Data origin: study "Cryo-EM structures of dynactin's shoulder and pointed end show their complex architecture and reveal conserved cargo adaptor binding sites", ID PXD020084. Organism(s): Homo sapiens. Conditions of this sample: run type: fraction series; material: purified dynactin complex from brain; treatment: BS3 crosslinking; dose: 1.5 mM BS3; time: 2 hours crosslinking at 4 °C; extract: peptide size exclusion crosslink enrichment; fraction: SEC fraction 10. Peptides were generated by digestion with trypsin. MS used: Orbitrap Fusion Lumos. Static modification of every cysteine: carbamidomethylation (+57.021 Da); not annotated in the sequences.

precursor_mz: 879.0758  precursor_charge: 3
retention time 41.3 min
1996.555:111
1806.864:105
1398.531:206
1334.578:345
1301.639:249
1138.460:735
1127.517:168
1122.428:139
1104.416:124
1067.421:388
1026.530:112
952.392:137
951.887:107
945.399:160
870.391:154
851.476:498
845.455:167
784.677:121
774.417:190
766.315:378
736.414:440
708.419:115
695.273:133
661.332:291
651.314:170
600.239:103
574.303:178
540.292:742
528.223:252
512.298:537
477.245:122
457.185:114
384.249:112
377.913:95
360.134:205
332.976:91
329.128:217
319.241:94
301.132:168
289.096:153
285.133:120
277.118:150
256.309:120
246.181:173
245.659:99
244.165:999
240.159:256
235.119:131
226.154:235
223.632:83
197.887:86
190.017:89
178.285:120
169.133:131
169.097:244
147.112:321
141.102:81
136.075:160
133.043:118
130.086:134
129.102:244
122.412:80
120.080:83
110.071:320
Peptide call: SSYGYHAWDAPVPACQAISCGIPK
Confidence in the match: confident, 99%
Alternatives: none
Formula: C117H171N31O35S2; Monoisotopic mass: 2634.1995 Da; Bonds covered: 12 of 23; Protein: CUB and sushi domain-containing protein 3 (CSMD3, Q7Z407); Species: Homo sapiens
Explained peaks: {"H immonium": 110.07, "y1-H2O": 129.10, "y1-NH3": 130.09, "C(cam) immonium": 133.04, "Y immonium": 136.08, "y1": 147.11, "y2-H2O": 226.15, "y2": 244.17, "int(PAC)": 329.13, "int(ACQ)": 360.13, "int(PACQ)": 457.19, "int(PACQA)": 528.22, "y5": 574.30, "y12^2": 651.31, "y6": 661.33, "b6": 695.27, "b7": 766.32, "y7": 774.42, "y8": 845.46, "b8": 952.39, "b9": 1067.42, "b10": 1138.46, "y12": 1301.64, "b12": 1334.58}